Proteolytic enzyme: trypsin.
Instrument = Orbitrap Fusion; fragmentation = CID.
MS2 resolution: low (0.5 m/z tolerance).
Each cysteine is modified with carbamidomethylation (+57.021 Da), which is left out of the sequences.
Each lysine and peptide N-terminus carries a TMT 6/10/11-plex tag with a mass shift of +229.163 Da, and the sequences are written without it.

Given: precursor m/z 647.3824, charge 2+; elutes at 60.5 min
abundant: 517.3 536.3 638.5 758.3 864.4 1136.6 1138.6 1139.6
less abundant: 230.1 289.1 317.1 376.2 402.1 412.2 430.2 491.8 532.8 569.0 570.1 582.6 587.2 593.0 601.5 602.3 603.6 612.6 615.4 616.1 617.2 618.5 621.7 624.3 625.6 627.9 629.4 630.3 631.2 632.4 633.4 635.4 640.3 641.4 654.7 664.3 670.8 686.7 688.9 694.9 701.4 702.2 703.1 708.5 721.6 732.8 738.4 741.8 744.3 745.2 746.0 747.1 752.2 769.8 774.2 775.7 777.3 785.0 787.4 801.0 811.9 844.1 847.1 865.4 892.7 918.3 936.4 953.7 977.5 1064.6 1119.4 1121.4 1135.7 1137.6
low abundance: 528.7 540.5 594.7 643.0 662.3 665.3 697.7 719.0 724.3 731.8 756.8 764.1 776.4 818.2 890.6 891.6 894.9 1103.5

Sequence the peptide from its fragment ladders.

A neutral mass of 1292.750 Da follows from the precursor at m/z 647.3824 with charge 2+.

y ladder (C-terminus first), start = water + proton (19.018):
y1 376.2: +357.2 = K(+229.16)
y2 536.3: +160.1 = C(+57.02)
y3 664.3: +128.0 = Q
y4 777.3: +113.0 = L/I
y5 864.4: +87.1 = S
y6 977.5: +113.1 = L/I
Final y -> MH+: 316.3 = S with the terminal +229.16

b ions: N-terminus first, starting mass one proton (1.007):
b1 317.1: +316.1 = S with the terminal +229.16
b2 430.2: +113.1 = L/I
b3 517.3: +87.1 = S
b4 630.3: +113.0 = L/I
b5 758.3: +128.0 = Q
b6 918.3: +160.0 = C(+57.02)
What remains between the final b ion and the whole peptide (MH+, less water)? 357.4 = K(+229.16)

The match is the peptide SLSLQCK. Its calculated mass is 1292.753 Da. The mass differences alone cannot distinguish L from I.

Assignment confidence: 99%
Marked peaks: 289.1: a1 | 317.1: b1 | 376.2: y1 | 412.2: b2-H2O | 430.2: b2 | 517.3: b3 | 536.3: y2 | 630.3: b4 | 631.2: b4 13C | 638.5: p-H2O++ | 664.3: y3 | 665.3: y3 13C | 758.3: b5 | 777.3: y4 | 864.4: y5 | 865.4: y5 13C | 918.3: b6 | 977.5: y6